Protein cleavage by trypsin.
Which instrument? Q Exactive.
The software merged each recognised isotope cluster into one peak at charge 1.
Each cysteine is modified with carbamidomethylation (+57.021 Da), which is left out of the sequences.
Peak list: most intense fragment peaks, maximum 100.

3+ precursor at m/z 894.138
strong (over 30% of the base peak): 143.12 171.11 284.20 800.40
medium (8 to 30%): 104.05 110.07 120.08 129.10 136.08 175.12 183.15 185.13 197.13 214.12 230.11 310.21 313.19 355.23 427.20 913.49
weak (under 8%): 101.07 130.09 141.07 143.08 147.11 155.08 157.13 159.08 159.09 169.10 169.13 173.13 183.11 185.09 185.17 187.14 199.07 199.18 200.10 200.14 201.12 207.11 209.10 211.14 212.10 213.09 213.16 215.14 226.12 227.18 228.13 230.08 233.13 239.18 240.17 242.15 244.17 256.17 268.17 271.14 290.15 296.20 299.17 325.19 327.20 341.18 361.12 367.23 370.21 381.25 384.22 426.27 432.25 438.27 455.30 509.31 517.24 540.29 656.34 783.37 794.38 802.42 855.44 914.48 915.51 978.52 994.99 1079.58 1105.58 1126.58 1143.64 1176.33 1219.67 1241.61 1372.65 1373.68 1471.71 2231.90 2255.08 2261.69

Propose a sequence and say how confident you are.
AVLAAGPIGLM(ox)QAVMDNVIPYIHDR (prob. 90%) / AVLAAGPIGLMQAVM(ox)DNVIPYIHDR (prob. 5%)
The fragments leave the site open.

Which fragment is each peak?
y6: 800.40
b2: 171.11
b3: 284.20
a2: 143.12
y1: 175.12
b4: 355.23
imm. Y: 136.08
y3: 427.20
int. LAAG: 313.19
imm. H: 110.07
y7: 913.49
int. LA: 185.13
int. NV: 214.12
int. VIP: 310.21
int. PI-CO: 183.15
imm. M: 104.05
int. VL-CO: 185.17
int. PI: 211.14
int. LAA: 256.17
int. GP: 155.08
y11: 1372.65
int. GPI: 268.17
imm. Q: 101.07
int. AGP: 226.12
int. PIGL: 381.25
int. NVI: 327.20
y9: 1126.58
b5: 426.27
int. QAV: 299.17
int. VL: 213.16
y4: 540.29
y6-NH3: 783.37
int. LA-CO: 157.13
int. GPIG: 325.19
y2: 290.15
int. QA: 200.10
int. AA: 143.08
int. DN: 230.08
int. MDN: 361.12
y10: 1241.61
int. PIGLM(ox)Q: 656.34

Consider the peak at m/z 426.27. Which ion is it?
m/z 426.27, ion b5, the first 5 residues (AVLAA), charge 1+.